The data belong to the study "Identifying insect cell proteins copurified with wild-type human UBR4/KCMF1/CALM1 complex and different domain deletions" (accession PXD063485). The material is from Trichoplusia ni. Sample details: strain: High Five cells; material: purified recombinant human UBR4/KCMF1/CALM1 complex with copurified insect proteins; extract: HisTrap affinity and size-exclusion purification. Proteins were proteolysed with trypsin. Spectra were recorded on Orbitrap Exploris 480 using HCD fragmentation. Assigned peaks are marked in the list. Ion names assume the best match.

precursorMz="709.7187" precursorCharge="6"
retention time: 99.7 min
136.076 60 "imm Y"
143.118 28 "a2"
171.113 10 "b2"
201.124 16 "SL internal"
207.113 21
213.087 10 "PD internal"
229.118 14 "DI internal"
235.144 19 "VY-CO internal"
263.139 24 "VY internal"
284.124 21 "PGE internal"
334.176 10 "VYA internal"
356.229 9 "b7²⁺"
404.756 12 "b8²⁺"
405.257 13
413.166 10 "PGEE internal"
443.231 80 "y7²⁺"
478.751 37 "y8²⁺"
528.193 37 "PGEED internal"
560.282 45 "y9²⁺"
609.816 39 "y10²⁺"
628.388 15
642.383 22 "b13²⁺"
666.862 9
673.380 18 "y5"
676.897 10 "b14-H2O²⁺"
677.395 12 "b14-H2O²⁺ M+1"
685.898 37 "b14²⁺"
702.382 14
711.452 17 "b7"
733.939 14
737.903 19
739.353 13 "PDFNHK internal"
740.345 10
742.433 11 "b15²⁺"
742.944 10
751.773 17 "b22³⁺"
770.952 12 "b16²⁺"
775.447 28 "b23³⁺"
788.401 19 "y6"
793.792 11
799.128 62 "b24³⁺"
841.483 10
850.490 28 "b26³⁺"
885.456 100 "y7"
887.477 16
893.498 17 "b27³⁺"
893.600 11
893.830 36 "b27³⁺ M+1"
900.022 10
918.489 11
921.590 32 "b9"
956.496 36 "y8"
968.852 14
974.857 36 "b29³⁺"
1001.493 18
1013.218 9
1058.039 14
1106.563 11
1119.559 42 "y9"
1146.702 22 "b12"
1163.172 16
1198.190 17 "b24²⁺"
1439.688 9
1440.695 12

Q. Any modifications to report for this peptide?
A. Modifications to report: none.

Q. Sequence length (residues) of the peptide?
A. 40 amino acid residues.

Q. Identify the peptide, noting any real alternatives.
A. GLGLRITPLPAGHSLGGTVWRIAAPGEEDIVYAPDFNHKK, probability 99%

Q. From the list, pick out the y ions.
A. y5, y6, y7, y8, y9 and y10.

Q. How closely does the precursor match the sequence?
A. The error is +3.3 ppm relative to the theoretical m/z of 709.7164.